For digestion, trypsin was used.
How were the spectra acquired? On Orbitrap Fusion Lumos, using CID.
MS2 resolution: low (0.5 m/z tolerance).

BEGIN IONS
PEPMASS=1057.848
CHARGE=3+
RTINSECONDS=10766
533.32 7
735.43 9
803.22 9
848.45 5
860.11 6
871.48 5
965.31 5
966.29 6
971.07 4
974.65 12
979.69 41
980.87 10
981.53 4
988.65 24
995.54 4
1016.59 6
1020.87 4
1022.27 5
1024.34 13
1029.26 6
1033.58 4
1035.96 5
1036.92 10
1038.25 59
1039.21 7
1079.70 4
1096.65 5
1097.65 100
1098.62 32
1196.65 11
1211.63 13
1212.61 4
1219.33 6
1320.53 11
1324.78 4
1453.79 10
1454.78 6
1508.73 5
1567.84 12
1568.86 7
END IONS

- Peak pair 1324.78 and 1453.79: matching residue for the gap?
  It works out to 129.01, which fits glutamate (E) (residue mass 129.04).

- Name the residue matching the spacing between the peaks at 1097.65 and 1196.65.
  The gap amounts to 99.00; the matching residue is valine (V) at residue mass 99.07.

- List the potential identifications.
  (tmt)-TSDSDIFTDIENPSSHVPEFSSSSK(tmt)
Confidence: near certain
Other contenders: none in contention

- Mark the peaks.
  533.32: b3, 735.43: b5, 803.22: y13(2+), 848.45: b6, 860.11: y14(2+), 871.48: y6, 979.69: b16-H2O(2+), 988.65: b16(2+), 995.54: b7, 1038.25: b17(2+), 1079.70: y8-H2O, 1096.65: b8, 1097.65: y8, 1098.62: y8 iso1, 1196.65: y9, 1211.63: b9, 1212.61: b9 iso1, 1219.33: y20(2+), 1320.53: y22(2+), 1324.78: b10, 1453.79: b11, 1454.78: b11 iso1, 1567.84: b12, 1568.86: b12 iso1